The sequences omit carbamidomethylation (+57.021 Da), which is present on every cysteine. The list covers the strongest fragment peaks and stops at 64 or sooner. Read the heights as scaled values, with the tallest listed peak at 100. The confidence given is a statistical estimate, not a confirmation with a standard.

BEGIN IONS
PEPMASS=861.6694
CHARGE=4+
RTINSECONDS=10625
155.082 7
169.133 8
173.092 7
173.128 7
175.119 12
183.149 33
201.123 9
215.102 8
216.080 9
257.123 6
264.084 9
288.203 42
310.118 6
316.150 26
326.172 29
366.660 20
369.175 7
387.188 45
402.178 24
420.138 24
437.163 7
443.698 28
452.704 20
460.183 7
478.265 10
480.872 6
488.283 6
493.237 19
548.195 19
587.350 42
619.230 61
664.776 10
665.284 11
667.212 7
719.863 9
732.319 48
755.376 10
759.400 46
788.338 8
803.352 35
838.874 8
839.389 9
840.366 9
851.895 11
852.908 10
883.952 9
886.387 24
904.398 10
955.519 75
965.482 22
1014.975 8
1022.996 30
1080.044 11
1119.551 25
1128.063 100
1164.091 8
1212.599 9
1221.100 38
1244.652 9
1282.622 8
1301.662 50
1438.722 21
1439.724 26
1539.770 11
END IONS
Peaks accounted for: y1 +R at 175.12 | y2 +I at 288.20 | y4 +AE at 488.28 | y5 +V at 587.35 | y7 +GD at 759.40 | y9 +PV at 955.52 | y9++ at 478.27 | y12 +TST at 1244.65 | y13 +G at 1301.66 | y14 +H at 1438.72 | y14++ at 719.86 | y15 +T at 1539.77 | y17++ +LN at 883.95 | y18++ +Y at 965.48 | y19++ +D at 1023.00 | y21++ +PI at 1128.06 | y23++ +DA at 1221.10 | b3 +CMQ at 420.14 | b4 +Q at 548.20 | b5 +A at 619.23 | b6 +L at 732.32 | b7 +A at 803.35 | b8 +T at 904.40 | y21-NH3++ at 1119.55 | y23-NH3++ at 1212.60 | y28-H2O++ at 1439.72 | b8-H2O at 886.39 | a2 at 264.08 | int. AT-H2O at 155.08 | int. AT at 173.09 | int. TV-CO at 173.13 | int. TV at 201.12 | int. VD at 215.10 | int. QQ at 257.12 | int. TVD at 316.15 | int. PID at 326.17 | int. PVGD at 369.18 | int. ATVD at 387.19
Peptide call: CMQQALATVDAPIDYLNTHGTSTPVGDVAEIR
Estimated confidence: very high
Could also be: none found
PTMs: only the fixed ones | Chemical formula: C146H235N41O51S2 | Monoisotopic mass: 3442.6497 Da | Error: -0.4 ppm | Share of listed intensity explained: 75% | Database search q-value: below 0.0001 | Protein: 3-oxoacyl-[acyl-carrier-protein] synthase 1 (fabB, Q02K94) | Taxon: Pseudomonas aeruginosa | Observed mass: 3442.648 Da

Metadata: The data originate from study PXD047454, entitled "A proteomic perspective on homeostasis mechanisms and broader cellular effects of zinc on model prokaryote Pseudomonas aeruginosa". Species: Pseudomonas aeruginosa PAO1. Experimental condition: material: cells; medium: M9 minimal medium; time: 16 h (mid-log phase). Digestion: trypsin. Instrument: Q Exactive.